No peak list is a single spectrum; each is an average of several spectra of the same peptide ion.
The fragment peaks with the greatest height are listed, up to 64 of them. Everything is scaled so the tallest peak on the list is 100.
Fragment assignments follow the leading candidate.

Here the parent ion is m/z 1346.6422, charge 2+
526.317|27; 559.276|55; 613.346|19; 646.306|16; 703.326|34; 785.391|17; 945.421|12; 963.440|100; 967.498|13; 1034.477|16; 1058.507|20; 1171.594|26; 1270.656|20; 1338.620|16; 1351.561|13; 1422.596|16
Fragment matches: {"b5": 526.317, "y5": 559.276, "b6": 613.346, "y6": 646.306, "y7": 703.326, "b8": 785.391, "b9": 945.421, "y9": 963.440, "y10": 1034.477, "b10": 1058.507, "b11": 1171.594, "b12": 1270.656, "y13": 1351.561, "y14": 1422.596}
Suggested sequence: VVEVVSGDC[Carbamidomethyl]IIVADDSAPYGSPSAER, probability 99%
Modified residues: carbamidomethylation on C9
Formula: C114H182N30O43S
Residues the ladder does not order: V1-V5, G7-D8, D14-S16, P18-Y19, P22-R26

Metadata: The material is from Zea mays. Peptide fragmentation: CID.